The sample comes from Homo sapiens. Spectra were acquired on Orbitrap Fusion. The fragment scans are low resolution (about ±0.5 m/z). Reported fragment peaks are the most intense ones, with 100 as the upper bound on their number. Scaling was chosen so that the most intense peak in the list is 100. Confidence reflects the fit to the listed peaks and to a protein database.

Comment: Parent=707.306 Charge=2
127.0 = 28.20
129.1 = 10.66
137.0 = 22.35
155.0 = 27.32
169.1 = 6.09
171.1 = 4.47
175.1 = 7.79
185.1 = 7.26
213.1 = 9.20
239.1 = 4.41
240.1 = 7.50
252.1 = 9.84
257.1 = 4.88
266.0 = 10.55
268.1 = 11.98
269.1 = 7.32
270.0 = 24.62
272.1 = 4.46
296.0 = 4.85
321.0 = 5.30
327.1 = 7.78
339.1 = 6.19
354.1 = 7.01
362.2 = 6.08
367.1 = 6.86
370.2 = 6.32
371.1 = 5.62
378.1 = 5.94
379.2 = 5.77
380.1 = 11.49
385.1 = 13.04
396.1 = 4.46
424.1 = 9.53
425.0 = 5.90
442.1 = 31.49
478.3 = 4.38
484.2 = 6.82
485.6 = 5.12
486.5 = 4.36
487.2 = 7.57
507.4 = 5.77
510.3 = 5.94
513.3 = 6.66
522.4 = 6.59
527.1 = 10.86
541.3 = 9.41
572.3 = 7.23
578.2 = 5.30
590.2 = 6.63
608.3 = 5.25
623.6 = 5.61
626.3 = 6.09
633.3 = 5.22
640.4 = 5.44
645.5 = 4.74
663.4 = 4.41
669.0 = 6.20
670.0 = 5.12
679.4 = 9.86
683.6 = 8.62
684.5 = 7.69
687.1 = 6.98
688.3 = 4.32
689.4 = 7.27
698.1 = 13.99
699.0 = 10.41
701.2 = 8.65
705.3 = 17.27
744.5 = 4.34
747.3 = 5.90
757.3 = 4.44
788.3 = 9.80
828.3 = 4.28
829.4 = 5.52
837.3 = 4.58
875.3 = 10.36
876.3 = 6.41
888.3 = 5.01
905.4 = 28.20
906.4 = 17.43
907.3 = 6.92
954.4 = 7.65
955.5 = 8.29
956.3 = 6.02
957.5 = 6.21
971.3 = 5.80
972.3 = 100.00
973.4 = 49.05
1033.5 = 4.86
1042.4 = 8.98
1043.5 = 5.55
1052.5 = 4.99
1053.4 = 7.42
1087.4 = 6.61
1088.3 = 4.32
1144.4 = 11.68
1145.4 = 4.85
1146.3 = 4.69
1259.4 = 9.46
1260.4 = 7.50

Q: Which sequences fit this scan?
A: GPDGDPSSC[Carbamidomethyl]GTDLK[Label:13C(6)15N(2)], firm

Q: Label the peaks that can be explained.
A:
m/z 127.0: a2
m/z 137.0: b2-H2O or y1-H2O
m/z 155.0: b2 or y1
m/z 252.1: b3-H2O
m/z 268.1: y2
m/z 270.0: b3
m/z 327.1: b4
m/z 424.1: b5-H2O
m/z 442.1: b5
m/z 484.2: y4
m/z 541.3: y5
m/z 626.3: b7
m/z 698.1: p-H2O++
m/z 701.2: y6
m/z 788.3: y7
m/z 875.3: y8
m/z 876.3: y8 13C
m/z 954.4: y9-H2O
m/z 972.3: y9
m/z 973.4: y9 13C
m/z 1087.4: y10
m/z 1088.3: y10 13C
m/z 1144.4: y11
m/z 1145.4: y11 13C
m/z 1259.4: b13 or y12